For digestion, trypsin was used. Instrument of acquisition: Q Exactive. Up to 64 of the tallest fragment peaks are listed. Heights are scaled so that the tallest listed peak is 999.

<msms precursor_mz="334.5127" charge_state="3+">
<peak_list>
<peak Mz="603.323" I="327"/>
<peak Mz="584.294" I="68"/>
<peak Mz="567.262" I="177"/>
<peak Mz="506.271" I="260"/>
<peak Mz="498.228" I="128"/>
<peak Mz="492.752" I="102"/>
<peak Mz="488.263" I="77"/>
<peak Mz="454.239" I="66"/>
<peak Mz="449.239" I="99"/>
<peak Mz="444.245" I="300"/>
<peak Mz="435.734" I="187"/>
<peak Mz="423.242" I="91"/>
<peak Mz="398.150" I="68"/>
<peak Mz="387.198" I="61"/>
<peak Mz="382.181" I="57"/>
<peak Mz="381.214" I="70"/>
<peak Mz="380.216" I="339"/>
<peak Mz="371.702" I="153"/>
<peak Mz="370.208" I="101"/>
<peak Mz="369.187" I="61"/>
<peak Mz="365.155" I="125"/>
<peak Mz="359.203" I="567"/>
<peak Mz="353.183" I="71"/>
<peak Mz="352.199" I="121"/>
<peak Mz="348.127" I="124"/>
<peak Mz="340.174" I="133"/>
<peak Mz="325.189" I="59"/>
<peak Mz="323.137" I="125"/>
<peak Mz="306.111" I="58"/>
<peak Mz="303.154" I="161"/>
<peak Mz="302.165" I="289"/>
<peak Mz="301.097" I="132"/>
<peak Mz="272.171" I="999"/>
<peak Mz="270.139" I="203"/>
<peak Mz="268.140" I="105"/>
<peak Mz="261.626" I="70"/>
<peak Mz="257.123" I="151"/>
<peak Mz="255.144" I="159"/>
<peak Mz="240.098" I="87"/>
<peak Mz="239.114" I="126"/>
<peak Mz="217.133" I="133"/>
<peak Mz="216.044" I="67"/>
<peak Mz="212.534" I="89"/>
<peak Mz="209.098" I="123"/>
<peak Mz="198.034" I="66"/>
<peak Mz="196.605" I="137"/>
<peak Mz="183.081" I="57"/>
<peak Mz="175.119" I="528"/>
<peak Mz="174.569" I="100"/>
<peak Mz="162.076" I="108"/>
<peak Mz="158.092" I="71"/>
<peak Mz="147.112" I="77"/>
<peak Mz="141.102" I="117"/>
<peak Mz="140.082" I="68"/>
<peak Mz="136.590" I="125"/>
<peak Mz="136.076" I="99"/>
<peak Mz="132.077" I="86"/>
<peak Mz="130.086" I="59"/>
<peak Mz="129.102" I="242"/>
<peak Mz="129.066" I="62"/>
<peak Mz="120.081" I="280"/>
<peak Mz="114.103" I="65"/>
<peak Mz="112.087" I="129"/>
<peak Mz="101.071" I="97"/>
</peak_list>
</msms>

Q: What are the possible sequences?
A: NQRPFSPR
Reliability: firm
Competing matches: nothing close

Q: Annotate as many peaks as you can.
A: 101.071 [immonium Q], 112.087 [immonium R-NH3], 120.081 [immonium F], 136.590 [y2²⁺], 158.092 [y1-NH3], 175.119 [y1], 255.144 [y2-NH3], 272.171 [y2], 302.165 [y5²⁺], 359.203 [y3], 371.702 [y6-NH3²⁺], 380.216 [y6²⁺], 382.181 [b3-NH3], 435.734 [y7-NH3²⁺], 444.245 [y7²⁺], 488.263 [y4-H2O], 506.271 [y4], 603.323 [y5]

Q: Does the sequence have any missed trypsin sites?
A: Missed cleavages: none.

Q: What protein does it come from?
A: Leucine zipper protein 1 (Luzp1, Q8R4U7), residues 741 to 748 (shared; other genes: 1).